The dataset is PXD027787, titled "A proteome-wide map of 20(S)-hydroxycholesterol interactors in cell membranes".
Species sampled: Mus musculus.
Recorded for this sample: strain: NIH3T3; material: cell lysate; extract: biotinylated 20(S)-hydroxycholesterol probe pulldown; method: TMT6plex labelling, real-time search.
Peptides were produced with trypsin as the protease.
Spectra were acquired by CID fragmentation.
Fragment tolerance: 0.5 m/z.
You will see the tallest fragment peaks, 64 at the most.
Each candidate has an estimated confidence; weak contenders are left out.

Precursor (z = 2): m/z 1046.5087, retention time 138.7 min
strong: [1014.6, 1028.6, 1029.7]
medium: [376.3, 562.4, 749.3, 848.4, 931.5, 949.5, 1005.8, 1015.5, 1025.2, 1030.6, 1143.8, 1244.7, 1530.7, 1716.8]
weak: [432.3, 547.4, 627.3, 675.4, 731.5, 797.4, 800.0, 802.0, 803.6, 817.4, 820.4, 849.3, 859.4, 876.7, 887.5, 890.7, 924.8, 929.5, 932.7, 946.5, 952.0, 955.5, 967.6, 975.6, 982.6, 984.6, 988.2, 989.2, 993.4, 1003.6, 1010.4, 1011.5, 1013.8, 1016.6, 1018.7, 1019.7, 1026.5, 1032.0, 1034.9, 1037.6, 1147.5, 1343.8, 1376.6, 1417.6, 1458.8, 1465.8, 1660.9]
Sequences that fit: {"[Acetyl]-M[Oxidation]EISDDVTNPEQLWK[TMT6plex]": "99%"}
Modified residues: acetylation on the N-terminus, oxidation on M1 and a TMT 6/10/11-plex tag on K15
Formula: C88[13C]4H143N20[15N]O32S
Monoisotopic mass: 2091.0033 Da
Precursor error: -0.2 ppm
Intensity explained: 50%
Protein: STEAP1 protein (Steap1, Q9CWR7)
Residues: 1-15
Taxon: Mus musculus
Marked peaks:
- 1029.7: y6
- 1143.8: y7
- 848.4: b7
- 1716.8: b14
- 1244.7: y8
- 1530.7: b13
- 562.4: y2
- 376.3: y1
- 749.3: b6
- 949.5: b8
- 931.5: b8-H2O
- 1030.6: y6 isotope
- 1660.9: y12
- 432.3: b3
- 1417.6: b12
- 1343.8: y9
- 731.5: b6-H2O
- 675.4: y3
- 803.6: y4
- 1037.6: p-H2O 2+
- 952.0: y14 2+
- 849.3: b7 isotope
- 1458.8: y10
- 887.5: y13 2+
- 820.4: a7